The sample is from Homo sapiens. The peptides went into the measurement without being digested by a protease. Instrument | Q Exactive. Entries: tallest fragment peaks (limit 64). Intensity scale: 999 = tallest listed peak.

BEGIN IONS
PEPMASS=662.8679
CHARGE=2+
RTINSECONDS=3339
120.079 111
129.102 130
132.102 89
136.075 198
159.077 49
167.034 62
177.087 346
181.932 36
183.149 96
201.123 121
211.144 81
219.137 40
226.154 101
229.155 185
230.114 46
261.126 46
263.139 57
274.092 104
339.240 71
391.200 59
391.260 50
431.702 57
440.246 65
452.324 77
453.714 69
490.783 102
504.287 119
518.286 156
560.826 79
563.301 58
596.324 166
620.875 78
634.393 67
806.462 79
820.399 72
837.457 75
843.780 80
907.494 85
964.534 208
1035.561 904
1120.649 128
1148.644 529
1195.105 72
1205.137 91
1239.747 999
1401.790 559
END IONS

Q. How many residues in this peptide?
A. The peptide is 13 residues long.

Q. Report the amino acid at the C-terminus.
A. Alanine (A)

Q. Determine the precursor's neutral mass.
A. 1323.721 Da, i.e. (m/z − 1.00728) × 2.

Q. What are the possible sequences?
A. KPSPWPLTGALSA 99%

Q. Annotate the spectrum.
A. y2-H2O 159.077, y2 177.087, b2 226.154, internal-TGA 230.114, b10++ 518.286, b5 596.324, b7 806.462, b8 907.494, b9 964.534, b10 1035.561, a11 1120.649, b11 1148.644

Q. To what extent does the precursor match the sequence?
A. Theory gives m/z 662.8666; the error is then +1.9 ppm.

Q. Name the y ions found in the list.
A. y2.